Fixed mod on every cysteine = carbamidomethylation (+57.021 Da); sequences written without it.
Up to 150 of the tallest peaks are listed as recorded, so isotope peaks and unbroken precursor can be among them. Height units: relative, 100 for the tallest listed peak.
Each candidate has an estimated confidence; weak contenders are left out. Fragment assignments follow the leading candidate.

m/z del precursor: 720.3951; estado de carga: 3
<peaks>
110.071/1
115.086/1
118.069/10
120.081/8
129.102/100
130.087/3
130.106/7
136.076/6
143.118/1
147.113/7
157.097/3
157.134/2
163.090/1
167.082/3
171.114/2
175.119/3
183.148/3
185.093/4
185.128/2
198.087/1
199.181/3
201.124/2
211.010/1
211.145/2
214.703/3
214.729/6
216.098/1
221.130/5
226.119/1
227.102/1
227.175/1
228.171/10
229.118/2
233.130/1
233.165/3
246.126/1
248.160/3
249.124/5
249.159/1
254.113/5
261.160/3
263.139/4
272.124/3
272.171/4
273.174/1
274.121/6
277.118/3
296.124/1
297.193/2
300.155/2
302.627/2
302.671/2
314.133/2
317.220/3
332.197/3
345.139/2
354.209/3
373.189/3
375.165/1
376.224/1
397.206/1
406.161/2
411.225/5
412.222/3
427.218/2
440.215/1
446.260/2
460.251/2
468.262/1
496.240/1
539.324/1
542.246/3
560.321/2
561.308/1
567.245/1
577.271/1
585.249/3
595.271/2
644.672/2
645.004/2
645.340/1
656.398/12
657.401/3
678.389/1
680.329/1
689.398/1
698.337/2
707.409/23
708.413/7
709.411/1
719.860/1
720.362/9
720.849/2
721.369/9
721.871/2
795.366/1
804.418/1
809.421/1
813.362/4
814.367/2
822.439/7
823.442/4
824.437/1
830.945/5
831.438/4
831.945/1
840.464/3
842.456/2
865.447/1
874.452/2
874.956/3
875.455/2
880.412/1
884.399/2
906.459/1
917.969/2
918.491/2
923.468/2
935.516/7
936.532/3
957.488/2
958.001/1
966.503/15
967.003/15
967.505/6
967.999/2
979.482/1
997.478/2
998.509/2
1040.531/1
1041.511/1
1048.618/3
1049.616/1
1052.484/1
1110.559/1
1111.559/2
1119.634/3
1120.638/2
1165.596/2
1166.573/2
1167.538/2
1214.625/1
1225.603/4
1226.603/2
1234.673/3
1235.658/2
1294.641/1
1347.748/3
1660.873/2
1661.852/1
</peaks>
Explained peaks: 129.102 y1-H2O, 130.087 y1-NH3, 130.106 y1-H2O M+1, 136.076 immonium Y, 147.113 y1, 211.145 b2-NH3, 228.171 b2, 248.160 y2, 254.113 int(PSS-H2O), 261.160 y4-H2O²⁺, 272.124 int(PSS), 296.124 int(PSE-H2O), 297.193 int(PAK), 300.155 int(LDA), 314.133 int(PSE), 354.209 y6²⁺, 397.206 int(LDPA), 411.225 y3, 412.222 int(DPAK), 427.218 int(PSEL), 468.262 y8²⁺, 539.324 y4, 542.246 int(PSELD), 560.321 y10²⁺, 585.249 int(PSSPSE), 644.672 y18³⁺, 645.004 y18³⁺ M+1, 645.340 y18³⁺ M+2, 689.398 y6-H2O, 707.409 y6, 708.413 y6 M+1, 709.411 y6 M+2, 804.418 y7-H2O, 822.439 y7, 823.442 y7 M+1, 830.945 y15²⁺, 865.447 y16-H2O²⁺, 874.452 y16²⁺, 874.956 y16²⁺ M+1, 875.455 y16²⁺ M+2, 917.969 y17²⁺, 918.491 y8-NH3, 935.516 y8, 957.488 y18-H2O²⁺, 966.503 y18²⁺, 967.003 y18²⁺ M+1, 967.505 y18²⁺ M+2, 967.999 y18²⁺ M+3, 998.509 b19-NH3²⁺, 1040.531 b10, 1048.618 y9, 1049.616 y9 M+1, 1111.559 b11, 1119.634 y10, 1120.638 y10 M+1, 1234.673 y11, 1347.748 y12, 1660.873 y15
Assignment: VKPSSPSELDALLDPAKYTK
Assignment confidence: 99%
Next best: none
Modifications: none
Molecular formula: C97H159N23O32
Share of listed intensity explained: 58%
Backbone bonds with an ion: 15 of 19
From protein: Glycine cleavage system H protein (LOC100824105, I1I5A3)
Location: 137-156
Protein's organism: Brachypodium distachyon
Residues the ladder does not order: V1-K2, P6-E8, P15-A16

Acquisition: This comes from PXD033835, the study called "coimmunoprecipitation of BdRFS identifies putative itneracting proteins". The sample derives from Brachypodium distachyon. The sample: material: leaf; health: healthy; extract: co-immunoprecipitation eluate, in-gel trypsin digest. Proteins were subjected to digestion with trypsin. Setup: Q Exactive HF, HCD.